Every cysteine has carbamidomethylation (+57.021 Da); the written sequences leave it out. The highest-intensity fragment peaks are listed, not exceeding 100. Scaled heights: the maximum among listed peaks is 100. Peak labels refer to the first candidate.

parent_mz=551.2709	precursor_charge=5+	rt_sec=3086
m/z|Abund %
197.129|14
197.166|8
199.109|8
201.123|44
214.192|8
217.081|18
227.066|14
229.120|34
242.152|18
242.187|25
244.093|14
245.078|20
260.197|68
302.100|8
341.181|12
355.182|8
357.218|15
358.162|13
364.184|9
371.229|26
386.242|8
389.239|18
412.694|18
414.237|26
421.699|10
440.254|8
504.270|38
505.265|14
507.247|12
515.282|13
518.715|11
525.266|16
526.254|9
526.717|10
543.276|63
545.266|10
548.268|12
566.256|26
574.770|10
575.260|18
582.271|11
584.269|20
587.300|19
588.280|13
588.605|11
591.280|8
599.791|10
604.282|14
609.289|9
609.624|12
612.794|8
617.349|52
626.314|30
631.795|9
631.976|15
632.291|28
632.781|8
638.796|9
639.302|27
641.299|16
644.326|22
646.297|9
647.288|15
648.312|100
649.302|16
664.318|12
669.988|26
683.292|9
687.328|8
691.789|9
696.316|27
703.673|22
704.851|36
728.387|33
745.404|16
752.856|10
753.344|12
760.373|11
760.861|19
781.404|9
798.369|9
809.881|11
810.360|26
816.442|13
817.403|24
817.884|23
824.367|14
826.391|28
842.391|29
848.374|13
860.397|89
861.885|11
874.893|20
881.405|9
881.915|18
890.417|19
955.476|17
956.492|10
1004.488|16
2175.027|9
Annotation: y2 +LK (260.197), y3 +E (389.239), y4 +D (504.270), y5 +I (617.349), y6 +Q (745.404), y7 +A (816.442), y10^2 +E[Cation:Ca]LQ (612.794), y11^2 +A (648.312), y12^2 +I (704.851), y14^2 +DQ (826.391), y15^2 +Q (890.417), y17^2 +DL (1004.488), b2 +KL (242.187), b3 +D (357.218), b4 +G (414.237), b5 +E (543.276), b6 +T (644.326), b8 +TD (860.397), b15^2 (848.374), y3-H2O (371.229), y6-NH3 (728.387), y10-NH3^2 (604.282), y11-H2O^2 (639.302), y13-NH3^2 (760.373), y14-H2O^2 (817.403), y14-NH3^2 (817.884), y15-H2O^2 (881.405), y15-NH3^2 (881.915), b4-NH3^2 (199.109), b5-H2O (525.266), b5-NH3 (526.254), b6-H2O (626.314), b7-H2O^2 (364.184), b8-H2O (842.391), b8-H2O^2 (421.699), b9-H2O (955.476), b11-H2O^2 (599.791), a2 (214.192), a4 (386.242), a5 (515.282), int(LD-CO) (201.123), int(TD) (217.081), int(DE-H2O) (227.066), int(LD) (229.120), int(LQ) (242.152), int(QD) (244.093), int(DE) (245.078), int(DGE) (302.100), int(IDE) (358.162)
Best candidate: KLDGETTDLQDQIAELQAQIDELK and a calcium ion in place of two protons (+37.947 Da), position not fixed by the fragments [90%]
Neutral mass: 2751.318 Da

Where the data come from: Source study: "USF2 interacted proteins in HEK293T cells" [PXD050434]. The sample was taken from Homo sapiens. Sample details: strain: HEK293T; material: cells; genotype: overexpression of GFP-USF2; treatment: GFP-Trap pull-down (bait GFP-USF2); extract: GFP-Trap eluate. Protease: trypsin. Instrument and fragmentation method: Orbitrap Exploris 240, HCD.